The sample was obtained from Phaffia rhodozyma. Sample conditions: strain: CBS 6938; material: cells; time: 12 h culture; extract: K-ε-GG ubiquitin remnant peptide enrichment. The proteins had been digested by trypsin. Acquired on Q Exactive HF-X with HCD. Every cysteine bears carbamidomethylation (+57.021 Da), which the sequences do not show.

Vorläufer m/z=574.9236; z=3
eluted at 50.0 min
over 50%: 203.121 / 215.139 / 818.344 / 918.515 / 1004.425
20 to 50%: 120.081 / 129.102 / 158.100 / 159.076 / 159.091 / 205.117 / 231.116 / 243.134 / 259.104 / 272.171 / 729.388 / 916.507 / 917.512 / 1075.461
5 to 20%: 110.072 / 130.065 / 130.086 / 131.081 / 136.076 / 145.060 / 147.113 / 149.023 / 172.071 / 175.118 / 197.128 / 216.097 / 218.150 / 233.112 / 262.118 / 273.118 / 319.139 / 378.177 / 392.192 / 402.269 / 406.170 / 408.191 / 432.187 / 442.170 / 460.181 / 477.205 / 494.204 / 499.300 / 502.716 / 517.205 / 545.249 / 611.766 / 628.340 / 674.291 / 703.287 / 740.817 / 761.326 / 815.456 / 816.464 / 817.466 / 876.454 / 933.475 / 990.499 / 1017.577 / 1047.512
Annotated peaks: 147.113 y1 | 408.191 y3 | 545.249 y4 | 674.291 y5 | 761.326 y6 | 818.344 y7 | 1004.425 y8 | 502.716 y8++ | 1075.461 y9 | 611.766 y10++ | 740.817 y13++ | 243.134 b2 | 129.102 y1-H2O | 130.086 y1-NH3 | 494.204 y8-NH3++ | 215.139 a2 | 145.060 SG internal | 172.071 GN internal | 259.104 SGN internal | 262.118 NF internal | 319.139 GNF internal | 406.170 SGNF internal | 460.181 WGSE internal | 110.072 immonium H | 120.081 immonium F | 159.091 immonium W
Suggested sequence: LESGNFAWGSEHCTK [almost certain]
PTMs: only the fixed ones | Molecular formula: C74H107N21O25S | Explained intensity: 49% | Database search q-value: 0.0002 | Protein's organism: Phaffia rhodozyma | Observed mass: 1721.749 Da | Order not shown by the fragments: L1-E2, S3-N5, C13-T14